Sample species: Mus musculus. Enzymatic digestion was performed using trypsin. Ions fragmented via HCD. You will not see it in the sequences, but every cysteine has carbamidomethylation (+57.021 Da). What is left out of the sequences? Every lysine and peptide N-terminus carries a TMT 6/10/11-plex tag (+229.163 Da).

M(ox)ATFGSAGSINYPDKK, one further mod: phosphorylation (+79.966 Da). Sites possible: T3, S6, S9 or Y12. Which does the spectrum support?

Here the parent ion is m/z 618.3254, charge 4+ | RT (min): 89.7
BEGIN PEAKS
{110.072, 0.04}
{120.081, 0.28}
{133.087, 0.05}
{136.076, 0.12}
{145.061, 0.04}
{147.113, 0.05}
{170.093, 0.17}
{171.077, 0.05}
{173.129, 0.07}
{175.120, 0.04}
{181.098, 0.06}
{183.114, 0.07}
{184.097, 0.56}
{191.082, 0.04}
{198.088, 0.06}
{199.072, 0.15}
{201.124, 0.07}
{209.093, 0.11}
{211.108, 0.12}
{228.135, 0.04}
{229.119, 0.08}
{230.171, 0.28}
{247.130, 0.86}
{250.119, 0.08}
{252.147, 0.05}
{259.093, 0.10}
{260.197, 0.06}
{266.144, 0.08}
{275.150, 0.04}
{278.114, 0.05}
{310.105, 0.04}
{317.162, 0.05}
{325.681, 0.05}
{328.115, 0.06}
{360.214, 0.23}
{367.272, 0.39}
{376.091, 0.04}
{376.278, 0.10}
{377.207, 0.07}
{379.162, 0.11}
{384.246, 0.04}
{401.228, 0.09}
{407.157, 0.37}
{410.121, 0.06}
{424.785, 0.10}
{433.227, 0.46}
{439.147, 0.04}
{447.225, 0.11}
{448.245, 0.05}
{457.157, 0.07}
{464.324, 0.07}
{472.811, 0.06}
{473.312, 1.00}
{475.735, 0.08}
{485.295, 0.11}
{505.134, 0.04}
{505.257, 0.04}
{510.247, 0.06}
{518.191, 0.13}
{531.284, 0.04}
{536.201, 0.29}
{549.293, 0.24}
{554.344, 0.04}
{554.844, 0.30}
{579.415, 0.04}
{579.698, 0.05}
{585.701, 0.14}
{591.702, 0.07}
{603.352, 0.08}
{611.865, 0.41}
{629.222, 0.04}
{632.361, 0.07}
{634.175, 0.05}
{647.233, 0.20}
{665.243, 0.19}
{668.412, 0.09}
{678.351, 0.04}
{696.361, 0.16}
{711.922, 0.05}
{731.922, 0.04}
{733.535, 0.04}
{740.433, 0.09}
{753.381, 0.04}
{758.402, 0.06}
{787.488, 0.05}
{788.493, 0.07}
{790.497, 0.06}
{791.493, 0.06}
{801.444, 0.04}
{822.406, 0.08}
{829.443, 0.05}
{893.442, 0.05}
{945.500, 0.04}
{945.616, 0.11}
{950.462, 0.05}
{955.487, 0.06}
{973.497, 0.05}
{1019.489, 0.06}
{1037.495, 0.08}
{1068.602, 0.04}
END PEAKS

The answer is S6, corresponding to M(ox)ATFGS(ph)AGSINYPDKK. Looking at b(3) at 549.293, b(4) at 696.361 and b(5) at 753.381, the match is with S6, not with T3. Fits S6, not S9: y(8) 2+ at 711.922 and y(9) 2+ at 740.433. The site that agrees with y(5) 2+ at 554.844, y(6) 2+ at 611.865 and y(7) 2+ at 668.412 is S6 and not Y12.

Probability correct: 0.99
Ion assignments: y(4) 2+ 473.312; y(6) 2+ 611.865; y(2) 2+ 367.272; y(5) 2+ 554.844; immonium F 120.081; cleaved tag 230.171; b(3) 549.293; b(4) 696.361; immonium Y 136.076; y(4) 945.616; b(3)-CH4SO 485.295; y(1) 376.278; y(3) 2+ 424.785; y(7) 2+ 668.412; y(9) 2+ 740.433; b(6)-H3PO4 822.406; b(9)-H3PO4 1037.495; y(6)-NH3 2+ 603.352; b(4)-CH4SO 632.361; b(1) 377.207; b(8)-H3PO4 950.462; b(7)-H3PO4 893.442; y(8) 2+ 711.922; b(2) 448.245; b(3)-H2O 531.284; b(2)-CH4SO 384.246; b(5) 753.381; y(9)-NH3 2+ 731.922; y(2) 733.535; b(4)-H2O 678.351